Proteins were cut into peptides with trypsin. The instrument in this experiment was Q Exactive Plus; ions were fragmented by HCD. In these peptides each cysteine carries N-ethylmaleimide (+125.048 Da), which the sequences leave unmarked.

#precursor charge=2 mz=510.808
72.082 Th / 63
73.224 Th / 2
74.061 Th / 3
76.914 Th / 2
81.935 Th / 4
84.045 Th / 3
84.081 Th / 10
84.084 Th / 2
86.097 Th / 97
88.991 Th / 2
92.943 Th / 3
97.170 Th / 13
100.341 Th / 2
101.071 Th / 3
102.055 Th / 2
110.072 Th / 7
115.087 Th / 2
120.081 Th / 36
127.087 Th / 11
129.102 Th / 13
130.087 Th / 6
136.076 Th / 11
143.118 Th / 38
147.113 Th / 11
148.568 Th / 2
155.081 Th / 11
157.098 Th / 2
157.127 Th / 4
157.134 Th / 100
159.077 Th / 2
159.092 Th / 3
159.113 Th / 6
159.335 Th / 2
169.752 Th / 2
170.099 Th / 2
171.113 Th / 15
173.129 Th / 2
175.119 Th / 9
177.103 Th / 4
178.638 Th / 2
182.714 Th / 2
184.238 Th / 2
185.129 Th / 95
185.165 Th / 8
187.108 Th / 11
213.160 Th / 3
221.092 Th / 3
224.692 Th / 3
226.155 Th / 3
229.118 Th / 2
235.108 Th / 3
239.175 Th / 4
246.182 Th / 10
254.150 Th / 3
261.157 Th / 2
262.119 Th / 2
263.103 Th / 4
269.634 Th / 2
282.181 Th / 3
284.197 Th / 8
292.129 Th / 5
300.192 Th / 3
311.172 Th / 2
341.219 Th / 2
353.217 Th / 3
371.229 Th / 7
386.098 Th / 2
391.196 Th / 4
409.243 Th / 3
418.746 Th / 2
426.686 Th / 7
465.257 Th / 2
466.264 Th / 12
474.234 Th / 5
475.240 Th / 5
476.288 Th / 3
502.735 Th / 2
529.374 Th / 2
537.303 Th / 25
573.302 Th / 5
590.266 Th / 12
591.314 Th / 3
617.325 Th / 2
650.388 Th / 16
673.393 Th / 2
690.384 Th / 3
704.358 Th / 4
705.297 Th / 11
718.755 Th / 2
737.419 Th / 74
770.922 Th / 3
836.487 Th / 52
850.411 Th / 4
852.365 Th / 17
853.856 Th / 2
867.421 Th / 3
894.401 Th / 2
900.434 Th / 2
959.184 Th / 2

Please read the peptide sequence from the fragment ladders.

Precursor m/z 510.808 at 2+ works out to 1019.601 Da neutral mass.

y series from the C-terminal end, starting value H2O + H+ (19.018):
y1 147.113: +128.095 = K
y2 246.182: +99.069 = V
y3 409.243: +163.061 = Y
y4 466.264: +57.021 = G
y5 537.303: +71.039 = A
y6 650.388: +113.085 = L/I
y7 737.419: +87.031 = S
y8 836.487: +99.068 = V
Subtract the last y ion from the whole peptide (MH+): 184.12 = tentatively A + L/I, order unknown

Take a proton (1.007) as the start and read the b series from the N-terminus:
b2 185.129: +184.122 = tentatively A + L/I, order unknown
b3 284.197: +99.068 = V
b4 371.229: +87.032 = S

So far the sequence reads (184.122 Da)VSLAGYVK, with masses in place of the unread parts. L is written for L/I.

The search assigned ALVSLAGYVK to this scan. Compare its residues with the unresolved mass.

- AL: calculated 184.121, observed 184.122
The whole peptide comes to 1019.602 Da, against 1019.601 measured.

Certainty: almost certain, 99%
Peak annotations: 72.082 imm V, 84.081 imm K-NH3, 86.097 imm L/I, 129.102 y1-H2O, 130.087 y1-NH3, 136.076 imm Y, 147.113 y1, 157.134 a2, 159.113 int VS-CO, 185.129 b2, 185.165 int LV-CO, 187.108 int VS, 213.160 int LV, 221.092 int GY, 246.182 y2, 282.181 int LVS-H2O, 284.197 b3, 292.129 int AGY, 300.192 int LVS, 353.217 b4-H2O, 371.229 b4, 391.196 int AGYV, 409.243 y3, 418.746 y8^2, 466.264 y4, 537.303 y5, 650.388 y6, 737.419 y7, 836.487 y8
Apparently also in the isolation window: GLFDDNWR/2 at m/z 511.74, with 171.113 b2, 175.119 y1, 475.240 y3, 590.266 y4, 705.297 y5, 852.365 y6